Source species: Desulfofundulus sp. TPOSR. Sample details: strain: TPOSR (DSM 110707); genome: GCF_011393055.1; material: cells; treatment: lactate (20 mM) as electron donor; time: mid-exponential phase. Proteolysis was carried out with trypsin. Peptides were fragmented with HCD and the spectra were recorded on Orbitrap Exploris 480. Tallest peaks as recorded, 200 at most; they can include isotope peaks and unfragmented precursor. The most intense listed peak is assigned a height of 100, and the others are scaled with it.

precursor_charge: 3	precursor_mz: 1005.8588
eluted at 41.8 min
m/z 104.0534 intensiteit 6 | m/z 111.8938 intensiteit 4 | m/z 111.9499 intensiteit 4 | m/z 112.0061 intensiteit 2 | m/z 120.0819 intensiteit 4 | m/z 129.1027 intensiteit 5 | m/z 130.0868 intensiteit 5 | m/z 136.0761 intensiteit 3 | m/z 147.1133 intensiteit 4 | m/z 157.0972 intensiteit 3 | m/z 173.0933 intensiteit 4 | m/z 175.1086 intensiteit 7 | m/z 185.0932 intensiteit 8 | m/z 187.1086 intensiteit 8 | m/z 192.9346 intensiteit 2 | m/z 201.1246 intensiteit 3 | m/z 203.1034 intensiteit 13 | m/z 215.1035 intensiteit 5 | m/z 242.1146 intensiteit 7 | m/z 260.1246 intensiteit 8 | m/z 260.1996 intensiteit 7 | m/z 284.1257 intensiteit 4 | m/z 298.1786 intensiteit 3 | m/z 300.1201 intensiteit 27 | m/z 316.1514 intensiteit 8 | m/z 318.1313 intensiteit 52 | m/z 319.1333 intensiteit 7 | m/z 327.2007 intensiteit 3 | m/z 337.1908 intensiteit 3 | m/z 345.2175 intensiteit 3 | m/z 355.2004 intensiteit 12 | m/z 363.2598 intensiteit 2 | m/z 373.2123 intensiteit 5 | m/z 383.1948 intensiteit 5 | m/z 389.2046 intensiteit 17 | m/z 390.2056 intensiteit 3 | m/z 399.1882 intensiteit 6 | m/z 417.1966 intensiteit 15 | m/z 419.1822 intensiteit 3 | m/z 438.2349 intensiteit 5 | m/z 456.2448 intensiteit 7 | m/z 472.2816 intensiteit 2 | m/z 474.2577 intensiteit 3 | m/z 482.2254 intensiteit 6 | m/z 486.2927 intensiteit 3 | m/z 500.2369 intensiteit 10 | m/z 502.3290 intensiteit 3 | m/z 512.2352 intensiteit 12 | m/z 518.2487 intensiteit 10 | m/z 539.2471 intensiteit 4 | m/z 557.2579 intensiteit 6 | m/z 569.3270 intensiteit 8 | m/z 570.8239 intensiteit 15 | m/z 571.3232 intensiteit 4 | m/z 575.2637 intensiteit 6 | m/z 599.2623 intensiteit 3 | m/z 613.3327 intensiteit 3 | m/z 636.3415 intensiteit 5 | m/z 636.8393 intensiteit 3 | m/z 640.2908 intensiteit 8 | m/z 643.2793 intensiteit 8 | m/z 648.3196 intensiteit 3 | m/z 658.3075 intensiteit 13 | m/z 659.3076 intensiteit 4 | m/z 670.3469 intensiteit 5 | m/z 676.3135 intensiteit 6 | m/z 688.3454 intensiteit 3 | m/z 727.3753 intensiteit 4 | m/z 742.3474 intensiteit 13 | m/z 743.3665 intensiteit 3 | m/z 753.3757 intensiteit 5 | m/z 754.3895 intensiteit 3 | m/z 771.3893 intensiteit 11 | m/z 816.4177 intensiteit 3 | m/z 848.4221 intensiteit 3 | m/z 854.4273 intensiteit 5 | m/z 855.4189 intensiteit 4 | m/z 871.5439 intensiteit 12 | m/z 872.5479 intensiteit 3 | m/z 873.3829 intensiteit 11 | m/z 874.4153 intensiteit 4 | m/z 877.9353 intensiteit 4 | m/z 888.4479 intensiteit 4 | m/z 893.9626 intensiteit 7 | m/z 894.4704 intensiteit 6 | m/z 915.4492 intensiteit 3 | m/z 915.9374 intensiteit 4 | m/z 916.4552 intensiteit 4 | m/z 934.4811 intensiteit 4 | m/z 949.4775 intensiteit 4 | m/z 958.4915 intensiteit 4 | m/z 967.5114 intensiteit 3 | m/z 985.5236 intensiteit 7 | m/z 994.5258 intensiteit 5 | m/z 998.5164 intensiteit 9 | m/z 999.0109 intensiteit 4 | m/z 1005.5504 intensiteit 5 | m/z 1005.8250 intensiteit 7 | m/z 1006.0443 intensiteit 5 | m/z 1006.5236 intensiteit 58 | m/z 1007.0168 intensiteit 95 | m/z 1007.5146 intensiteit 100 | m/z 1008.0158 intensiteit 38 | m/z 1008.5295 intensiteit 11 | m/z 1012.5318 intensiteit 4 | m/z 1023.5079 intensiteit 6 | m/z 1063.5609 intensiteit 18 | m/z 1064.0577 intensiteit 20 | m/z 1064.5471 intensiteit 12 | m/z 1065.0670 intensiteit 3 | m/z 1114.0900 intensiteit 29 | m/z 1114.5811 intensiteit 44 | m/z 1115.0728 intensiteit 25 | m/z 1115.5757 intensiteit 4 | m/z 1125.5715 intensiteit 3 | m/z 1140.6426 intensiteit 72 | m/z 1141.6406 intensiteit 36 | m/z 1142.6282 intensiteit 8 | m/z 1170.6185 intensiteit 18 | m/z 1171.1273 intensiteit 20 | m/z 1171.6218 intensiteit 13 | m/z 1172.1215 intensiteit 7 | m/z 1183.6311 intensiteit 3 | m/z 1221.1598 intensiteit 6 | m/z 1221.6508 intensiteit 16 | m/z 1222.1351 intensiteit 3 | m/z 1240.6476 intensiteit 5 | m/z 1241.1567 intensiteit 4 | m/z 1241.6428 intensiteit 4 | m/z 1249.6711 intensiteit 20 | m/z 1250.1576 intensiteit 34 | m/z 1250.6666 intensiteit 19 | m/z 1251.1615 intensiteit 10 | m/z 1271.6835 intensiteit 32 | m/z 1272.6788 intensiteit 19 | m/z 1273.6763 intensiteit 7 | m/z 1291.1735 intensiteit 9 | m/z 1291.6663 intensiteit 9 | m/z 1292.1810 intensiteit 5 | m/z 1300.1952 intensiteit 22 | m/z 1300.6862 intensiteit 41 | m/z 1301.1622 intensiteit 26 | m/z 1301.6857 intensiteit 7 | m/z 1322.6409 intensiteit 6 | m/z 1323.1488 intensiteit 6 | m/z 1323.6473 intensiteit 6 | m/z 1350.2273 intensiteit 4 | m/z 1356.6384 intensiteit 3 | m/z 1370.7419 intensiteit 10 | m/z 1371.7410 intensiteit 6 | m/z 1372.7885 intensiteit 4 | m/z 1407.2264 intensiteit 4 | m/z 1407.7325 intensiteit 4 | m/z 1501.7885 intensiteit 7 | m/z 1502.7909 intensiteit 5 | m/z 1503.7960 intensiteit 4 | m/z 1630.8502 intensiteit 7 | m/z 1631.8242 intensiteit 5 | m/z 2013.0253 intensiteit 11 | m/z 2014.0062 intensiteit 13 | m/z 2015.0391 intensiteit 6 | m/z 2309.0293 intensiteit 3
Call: TTDVTGTITLPEGVEMVMPGDNVRLEIK (99%)
Modifications: none
Formula: C129H219N33O45S2
Matched intensity: 52%
Cleavages seen: 20 of 27
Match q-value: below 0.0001
Measured neutral mass: 3014.555 Da
Order not fixed by the main ion series: G13-V14, P19-D21, N22-R24, L25-E26
Labelled peaks: 1140.6426 [y10+] | 318.1313 [b3+] | 1300.6862 [y24++ M+1] | 1141.6406 [y10+ M+1] | 1271.6835 [y11+] | 1114.0900 [y20++] | 300.1201 [b3-H2O+] | 1300.1952 [y24++] | 1171.1273 [y21++ M+1] | 1064.0577 [y19++ M+1] | 1249.6711 [y23++] | 1272.6788 [y11+ M+1] | 1063.5609 [y19++] | 1170.6185 [y21++] | 389.2046 [a4+] | 417.1966 [b4+] | 570.8239 [y10++] | 1171.6218 [y21++ M+2] | 658.3075 [b7-H2O+] | 203.1034 [b2+] | 871.5439 [y7+] | 512.2352 [PEGVE internal] | 2013.0253 [y18+] | 771.3893 [b8-H2O+] | 500.2369 [b5-H2O+] | 518.2487 [b5+] | 1370.7419 [y12+] | 1291.1735 [y24-H2O++] | 1291.6663 [y24-H2O++ M+1] | 998.5164 [y18-NH3++] | 643.2793 [PEGVEM internal] | 260.1246 [TGT internal] | 316.1514 [TDV internal] | 185.0932 [b2-H2O+] | 187.1086 [DV-CO internal] | 1501.7885 [y13+] | 242.1146 [TGT-H2O internal] | 175.1086 [a2+] | 1630.8502 [y14+] | 1273.6763 [y11+ M+2] | 319.1333 [b3+ M+1] | 1172.1215 [y21++ M+3] | 260.1996 [y2+] | 985.5236 [b10-H2O+] | 893.9626 [y16++] | 676.3135 [b7+] | 575.2637 [b6+] | 399.1882 [b4-H2O+] | 557.2579 [b6-H2O+] | 894.4704 [y16++ M+1] | 104.0534 [imm. M] | 1371.7410 [y12+ M+1] | 1221.1598 [y22++] | 1502.7909 [y13+ M+1] | 383.1948 [PEGV internal] | 636.3415 [y11++] | 130.0868 [y1-NH3+] | 215.1035 [DV internal] | 129.1027 [y1-H2O+] | 1240.6476 [y23-H2O++] | 373.2123 [TGTI internal] | 571.3232 [y10++ M+1] | 958.4915 [y17++] | 1241.1567 [y23-H2O++ M+1] | 1503.7960 [y13+ M+2] | 147.1133 [y1+] | 999.0109 [y18-NH3++ M+1] | 1407.7325 [y26++ M+1] | 659.3076 [b7-H2O+ M+1] | 284.1257 [PEG internal] | 1407.2264 [y26++] | 949.4775 [y17-H2O++] | 872.5479 [y7+ M+1] | 648.3196 [a7+] | 636.8393 [y11++ M+1] | 201.1246 [VT internal] | 390.2056 [a4+ M+1] | 157.0972 [GV internal] | 502.3290 [y4+]